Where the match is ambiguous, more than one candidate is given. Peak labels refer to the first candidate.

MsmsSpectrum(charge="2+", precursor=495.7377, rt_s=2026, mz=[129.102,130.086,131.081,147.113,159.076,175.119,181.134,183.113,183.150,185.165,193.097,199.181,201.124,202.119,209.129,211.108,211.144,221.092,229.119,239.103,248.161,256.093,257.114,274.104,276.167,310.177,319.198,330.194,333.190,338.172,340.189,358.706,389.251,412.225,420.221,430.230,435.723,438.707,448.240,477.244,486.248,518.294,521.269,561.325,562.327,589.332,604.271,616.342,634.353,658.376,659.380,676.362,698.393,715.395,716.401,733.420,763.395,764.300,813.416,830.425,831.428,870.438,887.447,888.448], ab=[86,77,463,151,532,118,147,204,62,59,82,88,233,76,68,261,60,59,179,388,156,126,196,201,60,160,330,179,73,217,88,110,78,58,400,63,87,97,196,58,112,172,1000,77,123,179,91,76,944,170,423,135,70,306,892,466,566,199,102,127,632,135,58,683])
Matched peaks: 175.119 y1, 604.271 y6, 764.300 y7, 199.181 a2
Match: LLC[+57.0215]AEGDGR
P(correct): 90%
Formula: C39H67N13O15S; Calculated monoisotopic mass: 989.4600 Da; Cleavages seen: 3 of 8; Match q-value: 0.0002; Protein match: Probable acyl-CoA dehydrogenase FadE21 (fadE21, I6XFA9)
Further peaks fit a co-eluting peptide: TGDGPLEATK [z=2] - 147.113 y1, 159.076 b2, 248.161 y2, 274.104 b3, 319.198 y3, 448.240 y4, 561.325 y5, 658.376 y6, 715.395 y7, 830.425 y8, 887.447 y9

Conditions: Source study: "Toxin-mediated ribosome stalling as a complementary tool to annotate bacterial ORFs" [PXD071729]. Species sampled: Mycobacterium tuberculosis H37Rv. The peptides result from digestion with trypsin. The instrument in this experiment was Orbitrap Eclipse.